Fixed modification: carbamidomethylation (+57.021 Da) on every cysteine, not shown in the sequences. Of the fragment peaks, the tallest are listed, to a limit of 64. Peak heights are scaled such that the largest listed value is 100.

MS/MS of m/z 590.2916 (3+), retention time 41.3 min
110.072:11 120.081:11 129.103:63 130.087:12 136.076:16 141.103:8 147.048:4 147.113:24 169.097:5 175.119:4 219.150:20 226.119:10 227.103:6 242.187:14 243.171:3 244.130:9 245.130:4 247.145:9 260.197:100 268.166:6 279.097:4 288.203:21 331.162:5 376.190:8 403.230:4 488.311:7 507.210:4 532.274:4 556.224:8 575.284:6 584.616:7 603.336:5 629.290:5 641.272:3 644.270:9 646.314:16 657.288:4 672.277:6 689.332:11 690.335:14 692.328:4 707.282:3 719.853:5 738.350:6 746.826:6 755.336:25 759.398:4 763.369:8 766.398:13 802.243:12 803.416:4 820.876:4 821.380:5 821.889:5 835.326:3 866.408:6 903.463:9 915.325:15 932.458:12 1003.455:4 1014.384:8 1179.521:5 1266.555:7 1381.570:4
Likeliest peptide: KDSPFYQHYDLDLK
Estimated probability: 0.99
Modifications: none | Calculated mass: 1767.8468 Da | Error: +3.5 ppm | Intensity explained: 63% | Protein match: Ribosomal protein S6 kinase alpha-5 (RPS6KA5, O75582) | Residues: 415-428
Fragment annotation:
110.072 H immonium
120.081 F immonium
129.103 y1-H2O
130.087 y1-NH3
136.076 Y immonium
147.113 y1
226.119 b2-H2O
227.103 b2-NH3
242.187 y2-H2O
243.171 y2-NH3
244.130 b2
245.130 internal PF
260.197 y2
279.097 internal YD
331.162 b3
488.311 y4
507.210 internal YDLD
575.284 b5
584.616 parent-NH3+++
603.336 y5
641.272 b10++
719.853 y11++
738.350 b6
746.826 b12-NH3++
755.336 b12++
763.369 y12++
766.398 y6
820.876 y13++
821.380 y13++ isotope
821.889 y13++ 2nd isotope
866.408 b7
903.463 y7
1003.455 b8

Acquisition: The sample is from Homo sapiens. The method of fragmentation was HCD.